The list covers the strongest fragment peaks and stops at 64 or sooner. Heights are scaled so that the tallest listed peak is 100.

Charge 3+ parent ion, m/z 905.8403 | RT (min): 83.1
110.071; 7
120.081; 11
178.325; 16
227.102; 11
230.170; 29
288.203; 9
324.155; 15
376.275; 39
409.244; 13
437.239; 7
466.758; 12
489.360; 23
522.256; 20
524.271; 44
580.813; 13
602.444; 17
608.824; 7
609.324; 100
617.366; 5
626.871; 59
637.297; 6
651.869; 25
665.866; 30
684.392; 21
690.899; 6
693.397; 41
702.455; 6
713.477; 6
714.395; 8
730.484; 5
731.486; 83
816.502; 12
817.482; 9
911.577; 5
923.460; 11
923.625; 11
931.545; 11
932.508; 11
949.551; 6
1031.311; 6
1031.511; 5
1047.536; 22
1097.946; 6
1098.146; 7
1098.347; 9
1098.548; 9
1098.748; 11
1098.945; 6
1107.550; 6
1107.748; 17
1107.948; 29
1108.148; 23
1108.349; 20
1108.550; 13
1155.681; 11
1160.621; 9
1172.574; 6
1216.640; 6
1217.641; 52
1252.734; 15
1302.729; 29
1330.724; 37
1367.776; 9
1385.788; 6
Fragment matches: 376.275 y1; 489.360 y2; 602.444 y3; 731.486 y4; 949.551 y5; 1385.788 y9; 693.397 y9^2+; 702.455 b2; 817.482 b3; 409.244 b3^2+; 932.508 b4; 466.758 b4^2+; 1047.536 b5; 524.271 b5^2+; 1160.621 b6; 580.813 b6^2+; 1217.641 b7; 609.324 b7^2+; 1330.724 b8; 665.866 b8^2+; 714.395 b9^2+; 713.477 y4-H2O; 931.545 y5-H2O; 1367.776 y9-H2O; 684.392 y9-H2O^2+; 1302.729 a8; 227.102 internal PE; 324.155 internal PPE; 437.239 internal IPPE; 230.170 whole tag
Putative IDs:
#1 [TMT6plex]-K[TMT6plex]DDDDLGIPPEIW[Dioxidation]ELLK[TMT6plex], probability 90%
Calculated mass: 2714.4987 Da | Bond coverage: 13 of 16 | Protein match: Myosin-binding protein C, fast-type (Mybpc2, Q5XKE0) | Order taken from the database: K1-D2, P10-I12

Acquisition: The specimen is from Mus musculus. Conditions of this sample: strain: C57BL/6J; material: quadriceps muscle; extract: TiO2 phosphopeptide enrichment (acetyl-lysine flow-through); sex: male; mixed groups: young, aged, aged + Corylin, pooled reference. For digestion, trypsin was used. Measurements were performed with Orbitrap Fusion Lumos as the instrument.